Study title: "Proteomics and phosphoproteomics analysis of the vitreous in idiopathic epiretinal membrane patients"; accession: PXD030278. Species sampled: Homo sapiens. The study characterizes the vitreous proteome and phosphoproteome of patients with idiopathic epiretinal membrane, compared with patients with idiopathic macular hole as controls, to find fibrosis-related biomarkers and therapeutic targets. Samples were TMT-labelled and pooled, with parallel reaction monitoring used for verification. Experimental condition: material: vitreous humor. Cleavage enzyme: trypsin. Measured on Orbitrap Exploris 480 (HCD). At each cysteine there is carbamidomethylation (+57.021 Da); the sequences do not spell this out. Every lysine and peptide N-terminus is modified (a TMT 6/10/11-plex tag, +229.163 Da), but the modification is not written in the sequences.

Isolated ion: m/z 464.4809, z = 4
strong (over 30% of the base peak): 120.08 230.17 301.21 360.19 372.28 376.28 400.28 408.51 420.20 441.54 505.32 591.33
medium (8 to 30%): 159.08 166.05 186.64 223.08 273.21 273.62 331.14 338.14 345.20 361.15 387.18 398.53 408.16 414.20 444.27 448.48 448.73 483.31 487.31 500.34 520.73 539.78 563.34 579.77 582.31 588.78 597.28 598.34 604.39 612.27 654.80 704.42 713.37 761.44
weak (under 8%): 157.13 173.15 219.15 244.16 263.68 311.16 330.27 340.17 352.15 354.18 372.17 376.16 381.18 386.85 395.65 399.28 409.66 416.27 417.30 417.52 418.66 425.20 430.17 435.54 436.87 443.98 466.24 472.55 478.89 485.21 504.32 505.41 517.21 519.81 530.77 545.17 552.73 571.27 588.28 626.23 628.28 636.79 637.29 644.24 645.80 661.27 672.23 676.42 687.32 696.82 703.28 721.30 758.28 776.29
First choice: none found
Observed mass: 1853.894 Da